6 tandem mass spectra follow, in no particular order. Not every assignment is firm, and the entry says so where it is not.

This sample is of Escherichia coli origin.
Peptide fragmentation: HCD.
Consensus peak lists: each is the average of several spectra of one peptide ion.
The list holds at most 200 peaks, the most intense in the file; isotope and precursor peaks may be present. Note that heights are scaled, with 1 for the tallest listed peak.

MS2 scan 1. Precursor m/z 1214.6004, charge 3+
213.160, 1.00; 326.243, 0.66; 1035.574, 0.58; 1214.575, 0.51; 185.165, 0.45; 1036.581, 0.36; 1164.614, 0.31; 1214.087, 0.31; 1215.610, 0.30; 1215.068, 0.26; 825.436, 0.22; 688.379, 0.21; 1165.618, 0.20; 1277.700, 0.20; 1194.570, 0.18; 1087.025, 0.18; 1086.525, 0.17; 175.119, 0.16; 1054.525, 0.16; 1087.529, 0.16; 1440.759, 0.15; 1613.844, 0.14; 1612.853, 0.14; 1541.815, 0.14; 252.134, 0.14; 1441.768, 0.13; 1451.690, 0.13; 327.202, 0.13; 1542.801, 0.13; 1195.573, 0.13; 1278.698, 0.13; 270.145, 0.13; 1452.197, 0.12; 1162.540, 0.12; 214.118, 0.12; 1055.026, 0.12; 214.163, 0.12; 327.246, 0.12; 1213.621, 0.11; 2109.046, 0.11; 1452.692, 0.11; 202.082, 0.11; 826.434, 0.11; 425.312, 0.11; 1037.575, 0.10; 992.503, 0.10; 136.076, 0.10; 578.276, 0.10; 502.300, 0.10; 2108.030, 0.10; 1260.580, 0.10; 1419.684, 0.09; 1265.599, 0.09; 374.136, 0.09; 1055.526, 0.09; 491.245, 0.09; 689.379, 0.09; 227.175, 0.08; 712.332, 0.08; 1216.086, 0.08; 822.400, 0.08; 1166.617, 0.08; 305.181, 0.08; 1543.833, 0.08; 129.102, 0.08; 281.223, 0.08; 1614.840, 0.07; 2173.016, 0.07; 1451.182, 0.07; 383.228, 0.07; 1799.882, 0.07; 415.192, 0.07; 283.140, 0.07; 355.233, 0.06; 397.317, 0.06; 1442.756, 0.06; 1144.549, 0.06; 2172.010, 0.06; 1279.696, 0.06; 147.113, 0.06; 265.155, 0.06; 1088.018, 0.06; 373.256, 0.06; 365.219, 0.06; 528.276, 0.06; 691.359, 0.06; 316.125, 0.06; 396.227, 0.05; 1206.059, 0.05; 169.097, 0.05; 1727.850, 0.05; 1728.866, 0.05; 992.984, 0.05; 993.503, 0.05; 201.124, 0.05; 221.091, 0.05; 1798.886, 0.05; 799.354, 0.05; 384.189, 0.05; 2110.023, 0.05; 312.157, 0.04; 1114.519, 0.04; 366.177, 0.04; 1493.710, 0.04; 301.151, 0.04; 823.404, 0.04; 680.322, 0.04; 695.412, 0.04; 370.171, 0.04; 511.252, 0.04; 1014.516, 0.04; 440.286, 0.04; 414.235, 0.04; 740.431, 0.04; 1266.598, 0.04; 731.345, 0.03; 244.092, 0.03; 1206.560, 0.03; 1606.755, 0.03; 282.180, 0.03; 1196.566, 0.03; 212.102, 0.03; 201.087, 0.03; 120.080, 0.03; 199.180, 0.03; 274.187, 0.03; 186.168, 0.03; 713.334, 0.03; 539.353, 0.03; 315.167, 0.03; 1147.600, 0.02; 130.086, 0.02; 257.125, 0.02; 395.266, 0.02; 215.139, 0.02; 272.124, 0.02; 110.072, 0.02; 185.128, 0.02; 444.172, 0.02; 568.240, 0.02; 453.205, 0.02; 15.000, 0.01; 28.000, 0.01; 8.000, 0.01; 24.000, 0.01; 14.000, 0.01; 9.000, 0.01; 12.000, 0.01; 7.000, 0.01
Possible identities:
1. VILVNSN[Deamidated]PATIMTDPEM[Oxidation]ADATYIEPIHWEVVR: probable, 85%
2. VILVN[Deamidated]SNPATIMTDPEM[Oxidation]ADATYIEPIHWEVVR: unlikely, 15%
Same sequence; the site is what is uncertain.
Fragment assignments, assuming the first:
ion	m/z
b(2)	213.160
b(3)	326.243
y(8)	1035.574
a(2)	185.165
y(8)+i	1036.581
y(9)	1164.614
y(6)	825.436
y(5)	688.379
y(9)+i	1165.618
y(10)	1277.700
y(20)(2+)	1194.570
y(18)(2+)+i	1087.025
y(18)(2+)	1086.525
y(1)	175.119
y(18)-CH4SO(2+)	1054.525
y(18)(2+)+2i	1087.529
y(11)	1440.759
y(13)+i	1613.844
y(13)	1612.853
y(12)	1541.815
int(PAT-H2O)	252.134
y(11)+i	1441.768
y(25)(2+)+i	1451.690
int(LVN)	327.202
y(12)+i	1542.801
y(10)+i	1278.698
int(PAT)	270.145
y(25)(2+)+2i	1452.197
int(VN)	214.118
y(18)-CH4SO(2+)+i	1055.026
b(2)+i	214.163
b(3)+i	327.246
y(18)-CH4SO+i	2109.046
y(25)(2+)+3i	1452.692
int(NS)	202.082
y(6)+i	826.434
b(4)	425.312
y(8)+2i	1037.575
immonium Y	136.076
y(4)	502.300
y(18)-CH4SO	2108.030
int(PEM[Oxidation])	374.136
y(18)-CH4SO(2+)+2i	1055.526
y(5)+i	689.379
int(IL)	227.175
y(9)+2i	1166.617
y(13)+2i	1614.840
y(25)(2+)	1451.182
int(PATI)	383.228
y(15)+i	1799.882
int(WEV)	415.192
int(VNS-H2O)	283.140
a(4)	397.317
y(11)+2i	1442.756
y(10)+2i	1279.696
y(18)(2+)+3i	1088.018
y(3)	373.256
int(WE)	316.125
int(PA)	169.097
y(14)	1727.850
y(14)+i	1728.866
y(15)	1798.886
y(18)-CH4SO+2i	2110.023
int(VNS)	301.151
int(ILVN)	440.286
int(LVNS)	414.235
int(IL-CO)	199.180
y(2)	274.187
a(2)+i	186.168
b(5)	539.353
y(9)-NH3	1147.600
int(TI)	215.139
immonium H	110.072

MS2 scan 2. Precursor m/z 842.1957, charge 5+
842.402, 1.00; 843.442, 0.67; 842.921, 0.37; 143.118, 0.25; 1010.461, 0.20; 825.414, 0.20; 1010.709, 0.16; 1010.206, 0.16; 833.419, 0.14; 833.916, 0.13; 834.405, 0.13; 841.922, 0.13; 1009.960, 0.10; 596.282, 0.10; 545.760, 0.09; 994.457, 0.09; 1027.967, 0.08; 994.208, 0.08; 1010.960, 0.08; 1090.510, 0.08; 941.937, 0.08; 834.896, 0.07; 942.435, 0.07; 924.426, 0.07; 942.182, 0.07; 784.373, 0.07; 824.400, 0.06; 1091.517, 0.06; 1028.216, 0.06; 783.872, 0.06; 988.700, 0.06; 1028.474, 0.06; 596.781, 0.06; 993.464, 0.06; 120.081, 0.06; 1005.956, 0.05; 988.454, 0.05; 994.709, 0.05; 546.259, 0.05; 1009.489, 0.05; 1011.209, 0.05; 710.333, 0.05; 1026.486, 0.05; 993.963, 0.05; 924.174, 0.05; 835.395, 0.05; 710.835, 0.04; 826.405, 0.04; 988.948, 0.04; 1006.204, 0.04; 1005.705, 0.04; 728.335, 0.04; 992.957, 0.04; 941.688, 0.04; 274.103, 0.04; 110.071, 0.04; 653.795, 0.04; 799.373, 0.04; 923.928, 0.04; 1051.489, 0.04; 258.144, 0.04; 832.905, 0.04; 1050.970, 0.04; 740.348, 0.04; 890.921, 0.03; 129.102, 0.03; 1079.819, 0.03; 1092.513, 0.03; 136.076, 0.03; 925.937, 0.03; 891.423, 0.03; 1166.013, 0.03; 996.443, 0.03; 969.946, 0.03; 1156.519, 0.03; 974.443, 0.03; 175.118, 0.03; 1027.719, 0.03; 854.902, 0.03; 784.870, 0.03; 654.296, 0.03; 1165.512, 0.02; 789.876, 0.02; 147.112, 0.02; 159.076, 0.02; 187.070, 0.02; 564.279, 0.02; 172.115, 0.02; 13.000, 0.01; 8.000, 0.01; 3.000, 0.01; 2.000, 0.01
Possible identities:
1. VASGEAGGITQHIGAYHVETEN[Deamidated]GM[Oxidation]ITFLDTPGHAAFTSM[Oxidation]R: probable, 90%
Fragment assignments:
ion	m/z
a(2)	143.118
b(17)(2+)	825.414
y(15)(2+)	834.405
y(11)(2+)	596.282
y(10)(2+)	545.760
y(10)	1090.510
y(15)(2+)+i	834.896
y(14)(2+)+i	784.373
y(10)+i	1091.517
y(14)(2+)	783.872
y(11)(2+)+i	596.781
y(9)	993.464
immonium F	120.081
y(10)(2+)+i	546.259
y(13)(2+)	710.333
y(15)(2+)+2i	835.395
y(13)(2+)+i	710.835
y(6)	728.335
y(18)(2+)	992.957
int(SGE)	274.103
immonium H	110.071
y(12)(2+)	653.795
y(7)	799.373
b(3)	258.144
y(16)(2+)	890.921
y(10)+2i	1092.513
immonium Y	136.076
y(16)(2+)+i	891.423
y(21)(2+)+i	1166.013
y(21)-H2O(2+)	1156.519
y(1)	175.118
y(14)(2+)+2i	784.870
y(12)(2+)+i	654.296
y(21)(2+)	1165.512
y(11)-CH4SO(2+)	564.279

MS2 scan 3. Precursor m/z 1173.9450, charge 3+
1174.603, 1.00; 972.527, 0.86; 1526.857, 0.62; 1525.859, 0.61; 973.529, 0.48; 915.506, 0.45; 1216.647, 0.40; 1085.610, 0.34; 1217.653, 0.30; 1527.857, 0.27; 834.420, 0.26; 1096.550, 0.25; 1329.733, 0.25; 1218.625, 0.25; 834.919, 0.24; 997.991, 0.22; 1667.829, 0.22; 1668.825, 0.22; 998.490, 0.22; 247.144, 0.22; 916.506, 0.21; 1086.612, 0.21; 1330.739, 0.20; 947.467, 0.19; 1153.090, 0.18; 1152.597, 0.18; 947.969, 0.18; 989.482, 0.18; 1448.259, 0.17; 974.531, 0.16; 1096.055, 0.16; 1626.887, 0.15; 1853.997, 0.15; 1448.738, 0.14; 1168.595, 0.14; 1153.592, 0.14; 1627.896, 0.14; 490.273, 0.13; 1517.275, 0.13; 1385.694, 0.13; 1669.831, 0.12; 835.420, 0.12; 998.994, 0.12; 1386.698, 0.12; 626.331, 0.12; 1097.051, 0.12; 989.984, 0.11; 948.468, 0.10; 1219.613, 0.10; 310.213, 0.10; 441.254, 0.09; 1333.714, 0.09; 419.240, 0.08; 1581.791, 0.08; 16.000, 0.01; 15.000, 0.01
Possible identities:
1. VFIEHNDNFRLPANPETPVIMIGPGTGIAPFR: probable, 90%
Fragment assignments:
ion	m/z
y(10)	972.527
y(15)+i	1526.857
y(15)	1525.859
y(10)+i	973.529
y(9)	915.506
y(12)	1216.647
y(11)	1085.610
y(12)+i	1217.653
y(15)+2i	1527.857
b(14)(2+)	834.420
b(19)(2+)+i	1096.550
y(13)	1329.733
b(14)(2+)+i	834.919
b(17)(2+)	997.991
b(14)	1667.829
b(14)+i	1668.825
b(17)(2+)+i	998.490
b(2)	247.144
y(9)+i	916.506
y(11)+i	1086.612
y(13)+i	1330.739
b(16)(2+)	947.467
b(20)(2+)+i	1153.090
b(20)(2+)	1152.597
b(16)(2+)+i	947.969
b(17)-NH3(2+)	989.482
y(10)+2i	974.531
b(19)(2+)	1096.055
b(20)(2+)+2i	1153.592
y(4)	490.273
b(11)	1385.694
b(14)+2i	1669.831
b(14)(2+)+2i	835.420
b(17)(2+)+2i	998.994
b(11)+i	1386.698
b(5)	626.331
b(19)(2+)+2i	1097.051
b(17)-NH3(2+)+i	989.984
b(16)(2+)+2i	948.468
int(PVI)	310.213
int(PVIM)	441.254
y(3)	419.240

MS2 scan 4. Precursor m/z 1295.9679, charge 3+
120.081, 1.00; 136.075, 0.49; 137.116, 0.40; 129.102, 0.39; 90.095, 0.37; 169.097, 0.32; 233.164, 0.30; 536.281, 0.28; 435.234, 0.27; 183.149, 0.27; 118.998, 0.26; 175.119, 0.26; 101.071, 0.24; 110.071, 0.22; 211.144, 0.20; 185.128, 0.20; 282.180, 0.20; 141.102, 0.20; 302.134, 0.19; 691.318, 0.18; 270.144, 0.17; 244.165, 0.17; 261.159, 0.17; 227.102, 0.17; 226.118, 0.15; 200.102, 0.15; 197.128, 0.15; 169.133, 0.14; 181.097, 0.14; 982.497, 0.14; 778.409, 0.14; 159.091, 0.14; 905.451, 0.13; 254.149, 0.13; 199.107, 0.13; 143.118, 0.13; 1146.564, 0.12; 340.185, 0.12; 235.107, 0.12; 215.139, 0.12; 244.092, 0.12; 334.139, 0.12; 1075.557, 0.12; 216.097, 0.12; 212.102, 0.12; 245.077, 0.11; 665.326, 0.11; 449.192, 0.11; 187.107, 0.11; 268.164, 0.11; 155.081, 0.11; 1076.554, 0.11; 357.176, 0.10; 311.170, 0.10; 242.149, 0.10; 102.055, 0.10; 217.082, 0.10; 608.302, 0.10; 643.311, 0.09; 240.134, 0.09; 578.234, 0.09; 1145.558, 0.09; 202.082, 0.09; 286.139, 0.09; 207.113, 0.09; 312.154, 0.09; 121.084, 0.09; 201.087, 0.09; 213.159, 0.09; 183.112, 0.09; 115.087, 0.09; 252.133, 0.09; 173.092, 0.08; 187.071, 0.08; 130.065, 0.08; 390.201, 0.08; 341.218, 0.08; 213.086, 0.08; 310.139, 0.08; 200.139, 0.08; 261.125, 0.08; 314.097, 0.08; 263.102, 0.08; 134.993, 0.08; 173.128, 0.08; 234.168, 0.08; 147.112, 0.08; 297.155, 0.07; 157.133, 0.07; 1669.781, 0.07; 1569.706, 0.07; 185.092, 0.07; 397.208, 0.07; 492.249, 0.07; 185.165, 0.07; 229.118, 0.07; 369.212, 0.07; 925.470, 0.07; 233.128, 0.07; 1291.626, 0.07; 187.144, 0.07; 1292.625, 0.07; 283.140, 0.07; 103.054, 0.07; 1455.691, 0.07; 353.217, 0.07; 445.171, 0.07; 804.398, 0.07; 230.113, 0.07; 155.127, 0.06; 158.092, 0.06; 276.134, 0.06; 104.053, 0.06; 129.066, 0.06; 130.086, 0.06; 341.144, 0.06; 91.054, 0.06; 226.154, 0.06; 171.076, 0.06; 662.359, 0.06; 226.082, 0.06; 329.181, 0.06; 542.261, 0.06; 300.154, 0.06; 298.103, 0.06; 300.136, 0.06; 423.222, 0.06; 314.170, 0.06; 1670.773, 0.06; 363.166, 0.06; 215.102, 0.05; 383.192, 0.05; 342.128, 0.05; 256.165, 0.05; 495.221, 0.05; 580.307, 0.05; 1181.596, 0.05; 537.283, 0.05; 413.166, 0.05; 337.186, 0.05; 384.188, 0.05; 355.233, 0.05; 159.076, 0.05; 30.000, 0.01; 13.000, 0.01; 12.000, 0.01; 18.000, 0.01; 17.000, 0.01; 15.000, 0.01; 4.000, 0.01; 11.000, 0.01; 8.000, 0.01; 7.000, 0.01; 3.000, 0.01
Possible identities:
1. VCPIETPEGPNIGLIN[Deamidated]SLSVYAQTNEYGFLETPYR: unlikely, 30%
2. VCPIETPEGPN[Deamidated]IGLINSLSVYAQTNEYGFLETPYR: unlikely, 30%
3. VCPIETPEGPNIGLINSLSVYAQTN[Deamidated]EYGFLETPYR: unlikely, 30%
Same sequence; the site is what is uncertain.
Fragment assignments, assuming the first:
ion	m/z
immonium F	120.081
immonium Y	136.075
y(4)	536.281
y(3)	435.234
y(1)	175.119
immonium Q	101.071
y(8)	982.497
y(6)	778.409
y(9)+i	1146.564
int(PIE)	340.185
y(5)	665.326
immonium E	102.055
int(PEGPNI)	608.302
b(6)	643.311
y(9)	1145.558
immonium F+i	121.084
int(FLE)	390.201
y(7)	925.470
y(1)-NH3	158.092
b(5)	542.261
b(3)	300.136
int(YAQ)	363.166
int(PEGPN)	495.221
y(4)+i	537.283

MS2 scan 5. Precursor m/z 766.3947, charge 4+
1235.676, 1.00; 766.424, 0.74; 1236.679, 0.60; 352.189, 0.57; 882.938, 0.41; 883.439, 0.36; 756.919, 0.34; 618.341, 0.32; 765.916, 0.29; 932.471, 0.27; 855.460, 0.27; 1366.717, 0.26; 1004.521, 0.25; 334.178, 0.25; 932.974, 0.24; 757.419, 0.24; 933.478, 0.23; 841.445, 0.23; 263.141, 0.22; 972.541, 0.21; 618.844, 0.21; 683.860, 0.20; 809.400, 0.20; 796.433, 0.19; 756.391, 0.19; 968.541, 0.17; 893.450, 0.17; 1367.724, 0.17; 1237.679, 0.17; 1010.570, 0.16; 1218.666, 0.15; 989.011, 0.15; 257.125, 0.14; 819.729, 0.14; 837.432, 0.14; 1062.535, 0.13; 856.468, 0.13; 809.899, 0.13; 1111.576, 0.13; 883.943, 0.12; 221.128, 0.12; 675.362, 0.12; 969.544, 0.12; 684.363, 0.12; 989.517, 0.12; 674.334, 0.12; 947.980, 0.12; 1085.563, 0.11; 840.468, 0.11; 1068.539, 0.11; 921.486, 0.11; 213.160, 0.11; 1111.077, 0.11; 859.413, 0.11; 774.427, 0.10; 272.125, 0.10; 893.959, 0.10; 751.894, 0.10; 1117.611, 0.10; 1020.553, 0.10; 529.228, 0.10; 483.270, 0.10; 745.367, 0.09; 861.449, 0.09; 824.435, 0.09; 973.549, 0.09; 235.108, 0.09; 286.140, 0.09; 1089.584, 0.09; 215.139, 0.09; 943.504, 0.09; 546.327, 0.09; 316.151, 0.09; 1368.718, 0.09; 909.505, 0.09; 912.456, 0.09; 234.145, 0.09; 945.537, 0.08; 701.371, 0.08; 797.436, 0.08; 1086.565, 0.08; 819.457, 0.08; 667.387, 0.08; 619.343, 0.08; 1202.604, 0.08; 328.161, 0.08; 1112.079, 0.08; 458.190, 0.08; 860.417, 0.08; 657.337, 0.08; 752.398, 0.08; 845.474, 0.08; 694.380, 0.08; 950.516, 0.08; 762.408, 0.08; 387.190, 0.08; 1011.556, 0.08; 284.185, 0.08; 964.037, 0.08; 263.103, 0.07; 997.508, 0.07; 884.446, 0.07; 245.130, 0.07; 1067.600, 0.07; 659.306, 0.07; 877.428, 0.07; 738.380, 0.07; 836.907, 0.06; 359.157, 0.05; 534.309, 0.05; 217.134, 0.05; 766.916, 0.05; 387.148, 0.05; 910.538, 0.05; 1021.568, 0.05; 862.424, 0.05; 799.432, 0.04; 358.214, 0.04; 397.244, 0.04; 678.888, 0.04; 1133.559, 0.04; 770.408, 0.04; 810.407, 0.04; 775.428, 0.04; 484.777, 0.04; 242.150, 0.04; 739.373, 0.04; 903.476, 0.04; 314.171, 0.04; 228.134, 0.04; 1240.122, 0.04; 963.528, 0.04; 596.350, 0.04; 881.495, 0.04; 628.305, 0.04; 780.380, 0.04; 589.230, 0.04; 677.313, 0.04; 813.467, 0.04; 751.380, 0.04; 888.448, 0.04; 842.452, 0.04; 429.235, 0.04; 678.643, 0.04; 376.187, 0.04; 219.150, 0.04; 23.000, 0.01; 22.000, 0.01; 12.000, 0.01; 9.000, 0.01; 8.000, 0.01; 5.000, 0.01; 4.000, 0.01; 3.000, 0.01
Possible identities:
1. VSLELGGN[Deamidated]APFIVFDDADLDKAVEGALASK: probable, 90%
Fragment assignments:
ion	m/z
y(17)(2+)	882.938
y(17)(2+)+i	883.439
y(18)(2+)	932.471
y(18)(2+)+i	932.974
y(18)(2+)+2i	933.478
y(16)(2+)	809.400
y(19)(2+)	989.011
y(20)(2+)	1062.535
y(16)(2+)+i	809.899
y(21)(2+)+i	1111.576
y(17)(2+)+2i	883.943
y(7)	675.362
y(19)(2+)+i	989.517
b(11)-H2O	1068.539
b(10)-H2O	921.486
y(21)(2+)	1111.077
y(8)	774.427
y(15)(2+)	751.894
y(6)	546.327
y(2)	234.145
y(21)(2+)+2i	1112.079
y(15)(2+)+i	752.398
y(9)	845.474
y(14)(2+)	694.380
y(17)(2+)+3i	884.446
y(16)(2+)+2i	810.407
y(8)+i	775.428
b(4)	429.235

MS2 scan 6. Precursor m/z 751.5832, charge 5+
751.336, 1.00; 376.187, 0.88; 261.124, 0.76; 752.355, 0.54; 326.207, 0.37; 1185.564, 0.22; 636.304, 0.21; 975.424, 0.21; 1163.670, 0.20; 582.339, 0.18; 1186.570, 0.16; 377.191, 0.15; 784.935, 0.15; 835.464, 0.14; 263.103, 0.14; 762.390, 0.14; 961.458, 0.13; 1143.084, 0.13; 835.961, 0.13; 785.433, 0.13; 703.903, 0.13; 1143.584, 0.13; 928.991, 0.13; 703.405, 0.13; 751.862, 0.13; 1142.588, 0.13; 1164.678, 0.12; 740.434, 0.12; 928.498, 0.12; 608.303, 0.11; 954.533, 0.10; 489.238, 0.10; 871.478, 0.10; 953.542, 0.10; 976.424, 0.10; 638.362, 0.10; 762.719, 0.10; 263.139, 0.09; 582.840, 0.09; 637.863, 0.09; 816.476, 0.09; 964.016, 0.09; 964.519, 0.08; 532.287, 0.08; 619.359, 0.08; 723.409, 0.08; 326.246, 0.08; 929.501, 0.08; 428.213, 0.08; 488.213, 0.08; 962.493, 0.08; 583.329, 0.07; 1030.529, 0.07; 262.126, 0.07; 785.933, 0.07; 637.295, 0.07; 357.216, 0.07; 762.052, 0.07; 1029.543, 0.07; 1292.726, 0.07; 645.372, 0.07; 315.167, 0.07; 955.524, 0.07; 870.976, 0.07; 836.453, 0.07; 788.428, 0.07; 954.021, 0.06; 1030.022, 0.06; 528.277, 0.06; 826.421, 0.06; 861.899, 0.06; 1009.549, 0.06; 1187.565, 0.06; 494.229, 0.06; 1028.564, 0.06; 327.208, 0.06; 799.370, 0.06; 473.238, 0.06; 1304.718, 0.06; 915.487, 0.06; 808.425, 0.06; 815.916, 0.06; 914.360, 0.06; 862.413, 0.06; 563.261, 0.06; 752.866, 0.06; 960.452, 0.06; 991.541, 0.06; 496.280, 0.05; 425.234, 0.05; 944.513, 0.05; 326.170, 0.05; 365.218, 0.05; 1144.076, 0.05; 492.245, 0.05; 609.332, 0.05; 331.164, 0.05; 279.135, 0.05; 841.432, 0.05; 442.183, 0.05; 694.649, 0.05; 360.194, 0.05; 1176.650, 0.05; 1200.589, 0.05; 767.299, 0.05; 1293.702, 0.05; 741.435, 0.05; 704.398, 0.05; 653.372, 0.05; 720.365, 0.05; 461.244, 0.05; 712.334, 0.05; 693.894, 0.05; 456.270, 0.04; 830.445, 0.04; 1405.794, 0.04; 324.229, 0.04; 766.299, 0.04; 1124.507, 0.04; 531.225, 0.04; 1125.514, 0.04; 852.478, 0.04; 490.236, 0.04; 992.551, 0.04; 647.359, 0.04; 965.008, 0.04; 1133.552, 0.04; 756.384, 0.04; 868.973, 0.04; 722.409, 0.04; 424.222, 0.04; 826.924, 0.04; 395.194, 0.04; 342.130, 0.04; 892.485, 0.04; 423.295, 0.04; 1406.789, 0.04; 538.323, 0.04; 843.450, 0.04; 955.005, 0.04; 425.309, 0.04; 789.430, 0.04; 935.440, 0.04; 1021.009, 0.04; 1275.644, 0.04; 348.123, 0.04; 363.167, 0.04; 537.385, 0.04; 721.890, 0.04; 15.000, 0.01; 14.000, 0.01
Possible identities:
1. VILVNSN[Deamidated]PATIMTDPEMADATYIEPIHWEVVRK: possible, 45%
2. VILVN[Deamidated]SNPATIMTDPEMADATYIEPIHWEVVRK: possible, 40%
Same sequence; the site is what is uncertain.
Fragment assignments, assuming the first:
ion	m/z
y(9)	1163.670
y(9)(2+)	582.339
y(12)(2+)	784.935
y(13)(2+)	835.464
int(PIHWEV)	762.390
y(19)(2+)+i	1143.084
y(13)(2+)+i	835.961
y(12)(2+)+i	785.433
y(11)(2+)+i	703.903
y(19)(2+)+2i	1143.584
y(15)(2+)+i	928.991
y(11)(2+)	703.405
y(19)(2+)	1142.588
y(9)+i	1164.678
y(15)(2+)	928.498
y(7)+i	954.533
y(14)(2+)+i	871.478
y(7)	953.542
y(10)-NH3(2+)	638.362
y(9)(2+)+i	582.840
y(10)-H2O(2+)	637.863
y(6)	816.476
y(16)(2+)	964.016
y(16)(2+)+i	964.519
b(7)-H2O	723.409
b(3)	326.246
y(15)(2+)+2i	929.501
y(12)(2+)+2i	785.933
y(19)(3+)	762.052
y(17)(2+)	1029.543
y(10)	1292.726
y(16)-NH3(2+)	955.524
y(14)(2+)	870.976
y(13)(2+)+2i	836.453
int(LVN)	327.208
y(19)(2+)+3i	1144.076
y(11)(2+)+2i	704.398
y(11)	1405.794
y(16)(2+)+2i	965.008
y(19)-H2O(2+)	1133.552
int(DPE)	342.130
b(9)-NH3	892.485
y(11)+i	1406.789
y(16)-H2O(2+)	955.005
b(4)	425.309
y(17)-NH3(2+)	1021.009
int(MTD)	348.123